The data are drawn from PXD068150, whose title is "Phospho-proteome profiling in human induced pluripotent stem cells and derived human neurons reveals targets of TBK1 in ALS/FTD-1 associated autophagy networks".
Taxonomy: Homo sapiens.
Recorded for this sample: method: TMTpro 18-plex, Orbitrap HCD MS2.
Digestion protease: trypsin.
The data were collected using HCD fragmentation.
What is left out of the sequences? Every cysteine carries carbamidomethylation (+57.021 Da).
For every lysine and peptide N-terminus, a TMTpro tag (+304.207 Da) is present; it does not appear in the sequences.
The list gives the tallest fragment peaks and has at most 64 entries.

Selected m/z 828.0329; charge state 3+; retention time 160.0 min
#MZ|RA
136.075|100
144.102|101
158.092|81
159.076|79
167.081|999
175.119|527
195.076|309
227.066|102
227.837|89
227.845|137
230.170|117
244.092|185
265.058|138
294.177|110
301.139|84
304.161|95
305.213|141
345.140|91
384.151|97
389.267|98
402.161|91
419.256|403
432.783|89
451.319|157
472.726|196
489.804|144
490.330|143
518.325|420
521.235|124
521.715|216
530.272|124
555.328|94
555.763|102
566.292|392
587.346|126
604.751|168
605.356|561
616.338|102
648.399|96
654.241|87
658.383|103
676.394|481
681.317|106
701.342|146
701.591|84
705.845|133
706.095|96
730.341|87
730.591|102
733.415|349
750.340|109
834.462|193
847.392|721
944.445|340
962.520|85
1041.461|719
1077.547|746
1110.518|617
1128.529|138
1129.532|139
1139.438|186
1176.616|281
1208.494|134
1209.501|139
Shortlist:
#1 NVSAGTQDVPS[Phospho]PPS[Phospho]DYVER [confident, 99%]
Modified residues: phosphorylation on S11 and phosphorylation on S14; Precursor mass error: -0.7 ppm; Intensity explained: 58%; Bond coverage: 14 of 18; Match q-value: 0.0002; Protein's organism: Homo sapiens; Measured neutral mass: 2481.077 Da; Order not shown by the fragments: P10-S11, P12-S14, Y16-V17
Ion assignments:
* 136.075 = immonium Y
* 158.092 = y1-NH3
* 159.076 = internal-SA
* 175.119 = y1
* 244.092 = internal-QD
* 265.058 = internal-PS[Phospho]
* 304.161 = y2
* 305.213 = cleaved tag
* 345.140 = internal-TQD
* 402.161 = internal-GTQD
* 419.256 = b1
* 472.726 = y8-H3PO4++
* 490.330 = a2
* 518.325 = b2
* 521.715 = y8++
* 566.292 = y4
* 587.346 = b3-H2O
* 604.751 = y10-H3PO4++
* 605.356 = b3
* 648.399 = a4
* 658.383 = b4-H2O
* 676.394 = b4
* 681.317 = y5
* 733.415 = b5
* 750.340 = y6-H3PO4
* 834.462 = b6
* 847.392 = y7-H3PO4
* 944.445 = y8-H3PO4
* 962.520 = b7
* 1077.547 = b8
* 1176.616 = b9
* 1208.494 = y10-H3PO4
* 1209.501 = y10-H3PO4 13C